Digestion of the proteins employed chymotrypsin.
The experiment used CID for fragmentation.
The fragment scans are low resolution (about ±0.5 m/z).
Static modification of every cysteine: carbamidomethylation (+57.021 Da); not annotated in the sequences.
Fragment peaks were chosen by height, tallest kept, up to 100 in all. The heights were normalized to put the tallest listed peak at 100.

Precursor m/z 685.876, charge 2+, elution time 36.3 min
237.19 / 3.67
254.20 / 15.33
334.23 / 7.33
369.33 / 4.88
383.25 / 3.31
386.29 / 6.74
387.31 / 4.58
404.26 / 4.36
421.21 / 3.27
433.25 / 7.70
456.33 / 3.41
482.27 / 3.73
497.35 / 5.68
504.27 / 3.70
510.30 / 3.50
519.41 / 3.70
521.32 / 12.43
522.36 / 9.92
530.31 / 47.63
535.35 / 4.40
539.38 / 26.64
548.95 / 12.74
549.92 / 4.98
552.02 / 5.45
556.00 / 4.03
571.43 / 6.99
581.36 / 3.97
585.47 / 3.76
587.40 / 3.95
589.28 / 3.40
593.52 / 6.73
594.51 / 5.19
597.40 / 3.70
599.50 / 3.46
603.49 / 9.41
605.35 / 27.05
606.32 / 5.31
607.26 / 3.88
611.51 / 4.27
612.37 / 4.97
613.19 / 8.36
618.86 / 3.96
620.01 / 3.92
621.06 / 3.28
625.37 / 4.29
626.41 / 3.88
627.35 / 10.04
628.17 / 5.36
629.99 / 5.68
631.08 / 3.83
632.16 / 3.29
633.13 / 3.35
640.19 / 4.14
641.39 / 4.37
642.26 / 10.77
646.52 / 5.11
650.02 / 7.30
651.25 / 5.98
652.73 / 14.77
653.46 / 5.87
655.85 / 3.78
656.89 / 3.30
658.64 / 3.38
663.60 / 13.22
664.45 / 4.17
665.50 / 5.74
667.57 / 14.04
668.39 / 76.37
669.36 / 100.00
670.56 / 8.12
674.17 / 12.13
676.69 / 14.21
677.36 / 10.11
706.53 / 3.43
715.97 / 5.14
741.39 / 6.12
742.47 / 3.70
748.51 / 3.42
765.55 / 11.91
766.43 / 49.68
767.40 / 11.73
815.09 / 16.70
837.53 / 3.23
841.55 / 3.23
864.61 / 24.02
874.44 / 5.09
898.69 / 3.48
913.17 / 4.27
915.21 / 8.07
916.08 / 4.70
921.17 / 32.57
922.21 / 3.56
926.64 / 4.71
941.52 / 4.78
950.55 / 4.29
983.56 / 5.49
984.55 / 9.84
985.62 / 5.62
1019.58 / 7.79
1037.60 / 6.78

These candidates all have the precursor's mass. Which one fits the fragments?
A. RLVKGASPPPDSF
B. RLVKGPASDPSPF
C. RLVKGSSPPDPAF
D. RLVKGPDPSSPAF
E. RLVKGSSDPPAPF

It's D: RLVKGPDPSSPAF.

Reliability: 99%
Fragment assignments: 237.19 is y2, 334.23 is y3, 421.21 is y4, 605.35 is y6, 874.44 is y9, 369.33 is b3, 497.35 is b4, 766.43 is b7, 950.55 is b9, 1037.60 is b10, 603.49 is b12^2, 984.55 is y10-H2O, 748.51 is b7-H2O, 1019.58 is b10-H2O, 676.69 is p-H2O^2, 606.32 is y6 iso1, 767.40 is b7 iso1, 985.62 is y10-H2O iso1